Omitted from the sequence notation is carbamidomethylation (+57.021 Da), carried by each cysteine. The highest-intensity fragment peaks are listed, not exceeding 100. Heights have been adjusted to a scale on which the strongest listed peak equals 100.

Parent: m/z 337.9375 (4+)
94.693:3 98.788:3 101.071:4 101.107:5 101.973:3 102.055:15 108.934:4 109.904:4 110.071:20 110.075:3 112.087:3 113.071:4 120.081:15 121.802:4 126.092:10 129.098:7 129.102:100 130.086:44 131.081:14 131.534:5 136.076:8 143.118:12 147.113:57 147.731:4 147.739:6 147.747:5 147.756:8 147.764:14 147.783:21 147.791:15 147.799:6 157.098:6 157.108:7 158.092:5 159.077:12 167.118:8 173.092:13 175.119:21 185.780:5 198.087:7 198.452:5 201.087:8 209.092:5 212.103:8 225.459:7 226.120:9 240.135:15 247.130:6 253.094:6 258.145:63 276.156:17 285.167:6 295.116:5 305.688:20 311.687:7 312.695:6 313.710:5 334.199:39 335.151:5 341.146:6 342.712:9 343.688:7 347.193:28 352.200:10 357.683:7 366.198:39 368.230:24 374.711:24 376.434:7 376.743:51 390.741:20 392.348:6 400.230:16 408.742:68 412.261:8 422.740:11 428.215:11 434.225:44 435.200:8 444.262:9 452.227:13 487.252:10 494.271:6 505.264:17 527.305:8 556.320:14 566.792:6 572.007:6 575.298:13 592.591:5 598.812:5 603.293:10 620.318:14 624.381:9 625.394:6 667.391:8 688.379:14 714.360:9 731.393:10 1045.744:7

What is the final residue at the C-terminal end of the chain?
Lysine (K)

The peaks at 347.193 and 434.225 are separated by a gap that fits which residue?
The gap equals 87.032 and corresponds to serine (S), which has a residue mass of 87.032.

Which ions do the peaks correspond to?
147.113 (y(1)+ +K), 276.156 (y(2)+ +E), 347.193 (y(3)+ +A), 434.225 (y(4)+ +S), 505.264 (y(5)+ +A), 225.459 (b(5)+++), 731.393 (b(6)+ +G), 366.198 (b(6)++), 422.740 (b(7)++ +I), 129.102 (y(1)-H2O+), 130.086 (y(1)-NH3+), 258.145 (y(2)-H2O+), 487.252 (y(5)-H2O+), 667.391 (b(6)-CH4SO+), 714.360 (b(6)-NH3+), 357.683 (b(6)-NH3++), 101.107 (a(1)+), 102.055 (immonium E), 112.087 (immonium R-NH3)

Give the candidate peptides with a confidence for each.
KLREM[+15.9949]GIASAEK (near certain)

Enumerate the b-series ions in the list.
b5, b6 and b7.

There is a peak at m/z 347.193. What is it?
That peak, m/z 347.193, is y(3)+: the last 3 residues (AEK), charge 1+.